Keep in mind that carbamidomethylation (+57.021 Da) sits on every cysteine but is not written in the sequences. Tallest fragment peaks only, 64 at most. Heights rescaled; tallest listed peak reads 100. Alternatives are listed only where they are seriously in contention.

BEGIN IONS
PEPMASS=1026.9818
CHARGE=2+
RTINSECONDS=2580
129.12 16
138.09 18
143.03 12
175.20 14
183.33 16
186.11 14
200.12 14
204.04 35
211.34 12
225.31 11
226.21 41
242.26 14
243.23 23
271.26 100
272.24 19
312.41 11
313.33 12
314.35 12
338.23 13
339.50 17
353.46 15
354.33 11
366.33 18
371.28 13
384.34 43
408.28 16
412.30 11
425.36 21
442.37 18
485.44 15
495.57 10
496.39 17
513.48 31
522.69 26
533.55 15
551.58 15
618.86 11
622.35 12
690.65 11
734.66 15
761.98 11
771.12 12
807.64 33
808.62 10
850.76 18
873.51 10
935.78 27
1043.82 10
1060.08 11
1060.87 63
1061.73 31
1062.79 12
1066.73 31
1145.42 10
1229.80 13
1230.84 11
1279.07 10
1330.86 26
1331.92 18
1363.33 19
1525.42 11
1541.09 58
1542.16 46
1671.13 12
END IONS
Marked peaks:
mz,ion
175.20,y1
243.23,a3
271.26,b3
366.33,b4-H2O
384.34,b4
485.44,a5
495.57,b5-H2O
496.39,b5-NH3
513.48,b5
622.35,y5
771.12,y13^2
807.64,y7
808.62,y7+i
935.78,y8
1066.73,y9
1229.80,y10
1230.84,y10+i
1330.86,y11
1331.92,y11+i
1541.09,y13
1542.16,y13+i
Assignment: AAQLEPITYMQGQSACER
Estimated confidence: 0.99
Not ruled out: none found
Modifications: only the fixed ones | Formula: C85H137N25O30S2 | Calculated monoisotopic mass: 2051.9405 Da | Precursor mass error: +4.2 ppm | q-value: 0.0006 | Order taken from the database: A1-Q3, P6-I7, G12-Q13, S14-E17

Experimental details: Sampled organism(s): Sus scrofa domesticus. Digestion: trypsin. The mass spectrometer used was Orbitrap Fusion, with HCD as the fragmentation method. Low-resolution MS/MS; allow 0.5 m/z on fragment masses.